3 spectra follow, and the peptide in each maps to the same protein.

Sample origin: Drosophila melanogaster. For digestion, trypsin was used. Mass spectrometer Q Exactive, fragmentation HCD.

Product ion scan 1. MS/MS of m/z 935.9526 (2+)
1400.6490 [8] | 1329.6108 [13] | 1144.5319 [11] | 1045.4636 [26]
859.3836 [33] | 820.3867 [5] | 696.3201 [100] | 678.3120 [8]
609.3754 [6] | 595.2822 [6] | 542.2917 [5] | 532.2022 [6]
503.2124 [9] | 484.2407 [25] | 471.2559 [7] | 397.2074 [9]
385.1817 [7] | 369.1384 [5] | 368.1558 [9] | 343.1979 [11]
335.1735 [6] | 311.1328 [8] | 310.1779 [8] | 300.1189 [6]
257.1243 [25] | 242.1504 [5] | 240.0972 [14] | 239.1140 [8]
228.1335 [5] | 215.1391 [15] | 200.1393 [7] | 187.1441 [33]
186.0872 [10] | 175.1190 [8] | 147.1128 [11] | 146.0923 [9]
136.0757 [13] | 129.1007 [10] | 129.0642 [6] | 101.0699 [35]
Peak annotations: 147.1128 = y1, 310.1779 = y2, 397.2074 = y3, 484.2407 = y4, 696.3201 = y6, 859.3836 = y7, 1045.4636 = y8, 1144.5319 = y9, 1329.6108 = y11, 1400.6490 = y12, 215.1391 = b2, 343.1979 = b3, 471.2559 = b4, 542.2917 = b5, 129.1007 = y1-H2O, 678.3120 = y6-H2O, 187.1441 = a2, 129.0642 = AG internal, 186.0872 = GQ internal, 200.1393 = QV-CO internal, 228.1335 = QV internal, 242.1504 = LQ internal, 257.1243 = QQ internal, 300.1189 = PDS internal, 385.1817 = QQAG internal, 101.0699 = Imm-Q, 136.0757 = Imm-Y
Sequence: TLQQAGQVWYPDSSYK
Probability: 0.99

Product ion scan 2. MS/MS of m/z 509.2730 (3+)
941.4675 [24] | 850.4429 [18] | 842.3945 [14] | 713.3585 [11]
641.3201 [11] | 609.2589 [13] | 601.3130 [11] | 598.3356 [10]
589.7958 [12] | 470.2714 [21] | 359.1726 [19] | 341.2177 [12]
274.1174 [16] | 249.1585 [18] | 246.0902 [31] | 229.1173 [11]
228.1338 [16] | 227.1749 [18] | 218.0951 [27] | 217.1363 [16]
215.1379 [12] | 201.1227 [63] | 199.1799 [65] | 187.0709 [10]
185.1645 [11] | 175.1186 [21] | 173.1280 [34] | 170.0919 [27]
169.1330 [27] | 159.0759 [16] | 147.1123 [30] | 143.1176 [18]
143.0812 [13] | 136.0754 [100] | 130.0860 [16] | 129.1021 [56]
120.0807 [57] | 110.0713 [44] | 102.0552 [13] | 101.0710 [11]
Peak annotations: 147.1123 = y1, 470.2714 = y4, 598.3356 = y6, 713.3585 = y7, 842.3945 = y8, 941.4675 = y9, 227.1749 = b2, 341.2177 = b3, 129.1021 = y1-H2O, 130.0860 = y1-NH3, 641.3201 = y12-H2O++, 199.1799 = a2, 359.1726 = INM internal, 102.0552 = Imm-E, 110.0713 = Imm-H
Sequence: LINMIVEDGAHVSK
Probability: 0.99

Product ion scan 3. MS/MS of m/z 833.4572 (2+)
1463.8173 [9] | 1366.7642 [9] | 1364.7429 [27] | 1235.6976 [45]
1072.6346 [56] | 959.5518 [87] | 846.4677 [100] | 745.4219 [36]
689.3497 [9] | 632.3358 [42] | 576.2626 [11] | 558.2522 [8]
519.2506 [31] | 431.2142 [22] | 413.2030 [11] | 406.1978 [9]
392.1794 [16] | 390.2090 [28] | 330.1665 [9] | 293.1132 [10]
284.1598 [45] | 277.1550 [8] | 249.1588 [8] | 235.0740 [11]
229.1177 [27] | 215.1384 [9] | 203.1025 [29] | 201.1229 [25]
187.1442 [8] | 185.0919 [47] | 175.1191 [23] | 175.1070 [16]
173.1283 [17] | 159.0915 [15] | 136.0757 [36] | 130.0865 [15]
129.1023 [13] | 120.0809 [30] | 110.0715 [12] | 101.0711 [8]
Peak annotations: 175.1191 = y1, 390.2090 = y3, 519.2506 = y4, 632.3358 = y5, 745.4219 = y6, 846.4677 = y7, 959.5518 = y8, 1072.6346 = y9, 1235.6976 = y10, 1364.7429 = y11, 1463.8173 = y12, 203.1025 = b2, 431.2142 = b4, 185.0919 = b2-H2O, 284.1598 = b3-H2O, 413.2030 = b4-H2O, 576.2626 = b5-H2O, 689.3497 = b6-H2O, 175.1070 = a2, 173.1283 = TV-CO internal, 187.1442 = IT-CO internal, 201.1229 = TV internal, 215.1384 = IT internal, 229.1177 = VE internal, 249.1588 = YL-CO internal, 277.1550 = YL internal, 293.1132 = EY internal, 330.1665 = TVE internal, 392.1794 = VEY internal, 406.1978 = EYL internal, 136.0757 = Imm-Y
Sequence: TTVEYLITLLETNR
Probability: 0.99

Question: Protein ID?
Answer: Acetyl-CoA carboxylase, isoform A (Acc, A1Z784).